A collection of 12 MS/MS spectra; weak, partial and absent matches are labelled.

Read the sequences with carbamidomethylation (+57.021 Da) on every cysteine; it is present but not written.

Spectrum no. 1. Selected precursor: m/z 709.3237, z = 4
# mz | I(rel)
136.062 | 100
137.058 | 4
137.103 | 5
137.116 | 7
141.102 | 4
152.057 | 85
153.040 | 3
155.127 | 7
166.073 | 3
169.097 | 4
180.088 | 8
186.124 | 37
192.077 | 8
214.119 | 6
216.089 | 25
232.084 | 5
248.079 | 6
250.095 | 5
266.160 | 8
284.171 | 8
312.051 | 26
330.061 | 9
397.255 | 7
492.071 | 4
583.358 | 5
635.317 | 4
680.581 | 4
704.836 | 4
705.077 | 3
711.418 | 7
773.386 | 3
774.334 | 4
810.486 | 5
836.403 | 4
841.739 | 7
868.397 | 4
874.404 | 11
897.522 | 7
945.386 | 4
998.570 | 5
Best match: NVGER(+10.01)S(+79.97)PDQSEHTDGHTSVQSVIEK(+8.01) - 90%
Calculated mass: 2833.2635 Da
Measured neutral mass: 2833.266 Da
Fragment ions:
a2 186.124
y23+++ 874.404
y2 284.171
y2-H2O 266.160
y3 397.255
y8 897.522
y1 155.127
y6 711.418
y1-H2O 137.116
b2 214.119
y5 583.358
y7 810.486
y9 998.570
b8 945.386
p-H2O++++ 704.836
b6-H3PO4 635.317
p-NH3++++ 705.077
y14++ 773.386

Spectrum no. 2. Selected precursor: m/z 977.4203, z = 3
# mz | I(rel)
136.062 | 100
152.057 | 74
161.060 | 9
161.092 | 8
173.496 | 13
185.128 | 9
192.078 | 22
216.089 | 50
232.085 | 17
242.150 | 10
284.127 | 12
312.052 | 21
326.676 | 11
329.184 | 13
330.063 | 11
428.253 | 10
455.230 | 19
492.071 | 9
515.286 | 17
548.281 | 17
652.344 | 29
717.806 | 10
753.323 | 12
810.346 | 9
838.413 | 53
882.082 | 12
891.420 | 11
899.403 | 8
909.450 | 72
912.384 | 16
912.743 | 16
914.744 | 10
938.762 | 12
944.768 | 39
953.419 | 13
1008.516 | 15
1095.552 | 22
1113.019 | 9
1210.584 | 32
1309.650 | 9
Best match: unassigned
Measured neutral mass: 2929.239 Da

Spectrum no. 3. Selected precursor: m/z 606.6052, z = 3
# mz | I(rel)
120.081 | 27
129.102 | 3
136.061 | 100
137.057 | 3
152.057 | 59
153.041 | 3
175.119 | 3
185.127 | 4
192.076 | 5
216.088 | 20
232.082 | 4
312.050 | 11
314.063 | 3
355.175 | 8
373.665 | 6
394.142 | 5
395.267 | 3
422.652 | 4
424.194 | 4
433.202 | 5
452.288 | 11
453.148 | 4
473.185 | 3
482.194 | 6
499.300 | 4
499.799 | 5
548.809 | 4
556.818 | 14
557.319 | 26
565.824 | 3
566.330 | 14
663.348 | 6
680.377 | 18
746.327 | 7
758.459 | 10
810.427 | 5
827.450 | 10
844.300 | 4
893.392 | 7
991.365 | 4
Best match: R(+10.01)HNSS(+79.97)DGFFNNGPLR(+10.01) - 55%; R(+10.01)HNS(+79.97)SDGFFNNGPLR(+10.01) - 45%
The peaks do not settle the modification site.
Measured neutral mass: 1816.794 Da
Fragment ions, assuming the first:
immonium F 120.081
y6 680.377
y5 566.330
y4 452.288
y7 827.450
b7-H3PO4 746.327
b8-H3PO4 893.392
y6-NH3 663.348
b7-H3PO4++ 373.665
b6++ 394.142
y7-NH3 810.427
b8 991.365
b7 844.300
b7++ 422.652
y1 185.127
y3 395.267

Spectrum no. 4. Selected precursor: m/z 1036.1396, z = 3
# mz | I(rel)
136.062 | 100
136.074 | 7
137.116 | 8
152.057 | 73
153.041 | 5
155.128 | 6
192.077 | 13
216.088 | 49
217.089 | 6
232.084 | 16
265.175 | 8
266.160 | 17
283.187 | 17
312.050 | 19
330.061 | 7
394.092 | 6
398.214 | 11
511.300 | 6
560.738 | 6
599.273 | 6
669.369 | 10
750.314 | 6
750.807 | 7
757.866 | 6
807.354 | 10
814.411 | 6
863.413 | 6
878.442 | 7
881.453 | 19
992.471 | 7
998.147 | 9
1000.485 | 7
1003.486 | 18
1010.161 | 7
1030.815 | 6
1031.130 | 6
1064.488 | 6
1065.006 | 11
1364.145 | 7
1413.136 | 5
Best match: no confident match
Measured neutral mass: 3105.397 Da

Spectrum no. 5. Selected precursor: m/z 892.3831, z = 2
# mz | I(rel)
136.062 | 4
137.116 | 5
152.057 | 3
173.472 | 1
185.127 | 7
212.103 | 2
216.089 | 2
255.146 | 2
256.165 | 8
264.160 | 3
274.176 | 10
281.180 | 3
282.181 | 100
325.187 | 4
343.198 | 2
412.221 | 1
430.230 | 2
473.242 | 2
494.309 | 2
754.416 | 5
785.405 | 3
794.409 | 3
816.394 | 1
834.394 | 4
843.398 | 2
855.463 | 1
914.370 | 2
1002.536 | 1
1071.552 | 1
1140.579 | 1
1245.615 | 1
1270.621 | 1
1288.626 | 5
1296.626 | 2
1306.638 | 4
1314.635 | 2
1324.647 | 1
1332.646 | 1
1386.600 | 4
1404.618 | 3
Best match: HK(+8.01)S(+79.97)SSS(+79.97)FTPFIDPR(+10.01) - 65%; HK(+8.01)S(+79.97)SS(+79.97)SFTPFIDPR(+10.01) - 20%
The peaks do not settle the modification site.
Measured neutral mass: 1782.752 Da
Fragment ions, assuming the first:
y2 282.181
b2 274.176
b2-H2O 256.165
y1 185.127
y6 754.416
b12-H3PO4 1404.618
p-H3PO4++ 843.398
PFID internal 473.242
b3-H3PO4 343.198
b4-H3PO4 430.230
y7 855.463
y11-H3PO4 1245.615
y8 1002.536
y9-H3PO4 1071.552

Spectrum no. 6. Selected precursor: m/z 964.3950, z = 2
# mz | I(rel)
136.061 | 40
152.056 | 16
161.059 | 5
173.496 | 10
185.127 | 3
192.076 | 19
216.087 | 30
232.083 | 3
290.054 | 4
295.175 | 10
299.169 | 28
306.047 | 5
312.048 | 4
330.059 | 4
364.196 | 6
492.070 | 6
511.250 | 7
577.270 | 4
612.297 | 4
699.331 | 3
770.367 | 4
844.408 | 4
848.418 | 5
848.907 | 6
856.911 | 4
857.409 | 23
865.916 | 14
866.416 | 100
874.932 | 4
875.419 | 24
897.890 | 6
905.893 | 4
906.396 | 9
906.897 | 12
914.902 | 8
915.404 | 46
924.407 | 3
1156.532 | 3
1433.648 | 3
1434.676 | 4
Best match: R(+10.01)QS(+79.97)SGS(+79.97)ATNVASTPDNR(+10.01) - 35%; R(+10.01)QS(+79.97)S(+79.97)GSATNVASTPDNR(+10.01) - 25%; R(+10.01)QS(+79.97)SGSAT(+79.97)NVASTPDNR(+10.01) - 15%; R(+10.01)QSS(+79.97)GS(+79.97)ATNVASTPDNR(+10.01) - 10%; other - 15%
The peaks do not settle the modification site.
Measured neutral mass: 1926.775 Da
Fragment ions, assuming the first:
p-H3PO4++ 915.404
y2 299.169
b2 295.175
y4 511.250
b3-H3PO4 364.196
y7 770.367
y5 612.297
y6 699.331
y1 185.127

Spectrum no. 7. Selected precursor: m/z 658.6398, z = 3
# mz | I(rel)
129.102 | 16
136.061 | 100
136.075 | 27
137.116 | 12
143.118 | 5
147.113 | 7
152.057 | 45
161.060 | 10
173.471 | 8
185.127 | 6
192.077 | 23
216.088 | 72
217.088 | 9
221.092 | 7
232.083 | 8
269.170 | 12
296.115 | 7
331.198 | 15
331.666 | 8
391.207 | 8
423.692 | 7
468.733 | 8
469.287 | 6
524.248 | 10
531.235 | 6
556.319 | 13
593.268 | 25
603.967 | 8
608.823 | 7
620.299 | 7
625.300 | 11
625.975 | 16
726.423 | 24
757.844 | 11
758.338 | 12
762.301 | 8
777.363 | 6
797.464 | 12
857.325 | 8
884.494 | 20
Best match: NR(+10.01)ENS(+79.97)PSSQSAGLSSINK(+8.01) - 95%
Calculated mass: 1972.8970 Da
Measured neutral mass: 1972.898 Da
Fragment ions:
b5-H3PO4 593.268
y7 726.423
y9 884.494
p-H3PO4+++ 625.975
y5 556.319
y8 797.464
y2 269.170
y1-H2O 137.116
b4 524.248
b7-H2O 857.325
y4 469.287

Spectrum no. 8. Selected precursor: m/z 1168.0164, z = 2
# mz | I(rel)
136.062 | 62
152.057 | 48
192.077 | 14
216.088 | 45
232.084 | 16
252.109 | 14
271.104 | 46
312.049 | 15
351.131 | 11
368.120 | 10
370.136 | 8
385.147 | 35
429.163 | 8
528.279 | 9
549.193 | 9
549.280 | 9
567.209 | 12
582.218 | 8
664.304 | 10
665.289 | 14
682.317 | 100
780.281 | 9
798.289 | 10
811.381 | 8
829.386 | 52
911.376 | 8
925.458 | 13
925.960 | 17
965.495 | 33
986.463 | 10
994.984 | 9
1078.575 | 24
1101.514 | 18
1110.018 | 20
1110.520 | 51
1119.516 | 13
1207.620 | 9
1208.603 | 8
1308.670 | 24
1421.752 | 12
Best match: SGSSS(+79.97)PDSEITELK(+8.01)FPSINHD - 50%; SGSS(+79.97)SPDSEITELK(+8.01)FPSINHD - 25%; SGS(+79.97)SSPDSEITELK(+8.01)FPSINHD - 10%; S(+79.97)GSSSPDSEITELK(+8.01)FPSINHD - 10%
The peaks do not settle the modification site.
Measured neutral mass: 2334.018 Da
Fragment ions, assuming the first:
y6 682.317
y7 829.386
y2 271.104
y3 385.147
y8 965.495
y11 1308.670
y9 1078.575
y16++ iso1 925.960
NH internal 252.109
y6-NH3 665.289
y16++ 925.458
y12 1421.752
y3-NH3 368.120
y6-H2O 664.304
y10 1207.620
PSINH internal 549.280
PDSE internal 429.163
y7-H2O 811.381

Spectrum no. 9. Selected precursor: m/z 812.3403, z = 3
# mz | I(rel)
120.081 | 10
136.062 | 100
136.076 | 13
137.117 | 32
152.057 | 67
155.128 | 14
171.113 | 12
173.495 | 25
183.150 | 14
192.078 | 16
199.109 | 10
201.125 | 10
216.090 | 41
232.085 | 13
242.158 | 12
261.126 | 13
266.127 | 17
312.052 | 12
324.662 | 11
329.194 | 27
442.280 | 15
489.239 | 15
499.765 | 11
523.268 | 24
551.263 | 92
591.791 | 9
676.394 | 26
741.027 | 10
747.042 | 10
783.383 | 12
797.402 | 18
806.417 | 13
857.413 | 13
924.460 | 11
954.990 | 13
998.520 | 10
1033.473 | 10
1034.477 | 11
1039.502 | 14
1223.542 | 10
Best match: HQDGLPYIDDS(+79.97)PSSS(+79.97)PHLSSK(+8.01) - 50%; HQDGLPYIDDSPS(+79.97)SS(+79.97)PHLSSK(+8.01) - 10%; HQDGLPYIDDS(+79.97)PS(+79.97)SSPHLSSK(+8.01) - 10%; HQDGLPYIDDS(+79.97)PSS(+79.97)SPHLSSK(+8.01) - 10%; other - 20%
The peaks do not settle the modification site.
Measured neutral mass: 2433.999 Da
Fragment ions, assuming the first:
b5 551.263
y1-H2O 137.117
y3 329.194
y6 676.394
a5 523.268
b2 266.127
PYID internal 489.239
y4 442.280
y1 155.128
b9 1039.502
immonium Y 136.076
y2 242.158
b8 924.460
b6++ 324.662
b11-H3PO4 1223.542

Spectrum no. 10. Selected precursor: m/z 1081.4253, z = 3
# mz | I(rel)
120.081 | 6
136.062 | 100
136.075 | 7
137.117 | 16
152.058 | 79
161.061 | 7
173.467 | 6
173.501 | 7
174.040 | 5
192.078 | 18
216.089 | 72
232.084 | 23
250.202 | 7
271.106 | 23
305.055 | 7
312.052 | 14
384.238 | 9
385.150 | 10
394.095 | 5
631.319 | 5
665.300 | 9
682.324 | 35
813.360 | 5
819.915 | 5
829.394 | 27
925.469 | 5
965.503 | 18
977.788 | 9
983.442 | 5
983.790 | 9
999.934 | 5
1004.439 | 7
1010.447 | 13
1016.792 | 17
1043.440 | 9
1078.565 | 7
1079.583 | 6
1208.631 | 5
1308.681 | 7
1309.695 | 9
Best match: unidentified
Measured neutral mass: 3241.254 Da

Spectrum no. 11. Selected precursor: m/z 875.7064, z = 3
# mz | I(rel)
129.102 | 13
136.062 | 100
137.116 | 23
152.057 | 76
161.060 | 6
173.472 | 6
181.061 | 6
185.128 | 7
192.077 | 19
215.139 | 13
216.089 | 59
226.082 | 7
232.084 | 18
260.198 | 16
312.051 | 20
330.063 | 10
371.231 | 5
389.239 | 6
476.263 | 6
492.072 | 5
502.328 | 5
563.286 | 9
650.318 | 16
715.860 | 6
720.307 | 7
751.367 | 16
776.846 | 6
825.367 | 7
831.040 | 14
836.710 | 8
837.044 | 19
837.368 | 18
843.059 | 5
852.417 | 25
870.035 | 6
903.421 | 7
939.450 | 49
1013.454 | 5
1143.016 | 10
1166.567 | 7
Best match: no reliable match
Measured neutral mass: 2624.097 Da

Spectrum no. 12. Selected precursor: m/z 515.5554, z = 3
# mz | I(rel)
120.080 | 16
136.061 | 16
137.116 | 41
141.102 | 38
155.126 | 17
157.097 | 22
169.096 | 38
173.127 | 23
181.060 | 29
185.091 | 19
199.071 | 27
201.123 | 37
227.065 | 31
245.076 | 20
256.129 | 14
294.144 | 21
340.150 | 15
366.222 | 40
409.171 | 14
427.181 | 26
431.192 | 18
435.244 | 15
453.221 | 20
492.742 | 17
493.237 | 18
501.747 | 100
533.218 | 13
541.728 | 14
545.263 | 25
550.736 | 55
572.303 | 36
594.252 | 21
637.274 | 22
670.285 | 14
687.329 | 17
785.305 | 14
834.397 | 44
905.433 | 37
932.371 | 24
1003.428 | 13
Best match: EDLSPAFDHS(+79.97)PNK(+8.01) - 99%
Calculated mass: 1543.6436 Da
Measured neutral mass: 1543.644 Da
Fragment ions:
y9-H3PO4++ 501.747
y9++ 550.736
y7-H3PO4 834.397
y1-H2O 137.116
y3 366.222
PA-CO internal 141.102
PA internal 169.096
LS internal 201.123
y8-H3PO4 905.433
y5-H3PO4 572.303
b2-H2O 227.065
b4-H2O 427.181
y10-H3PO4++ 545.263
y7 932.371
LS-CO internal 173.127
SP-CO internal 157.097
y10++ 594.252
y8-H3PO4++ 453.221
b2 245.076
SP internal 185.091
PAFD internal 431.192
y1 155.126
y6-H3PO4 687.329
immonium F 120.080
y4-H3PO4 435.244
b3-H2O 340.150
y9-H2O++ 541.728
SPA internal 256.129
y5 670.285
y6 785.305
y4 533.218

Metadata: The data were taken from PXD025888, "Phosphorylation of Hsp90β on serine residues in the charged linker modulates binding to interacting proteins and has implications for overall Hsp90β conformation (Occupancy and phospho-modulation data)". Source species: Homo sapiens. Note that the instrument was Orbitrap Fusion.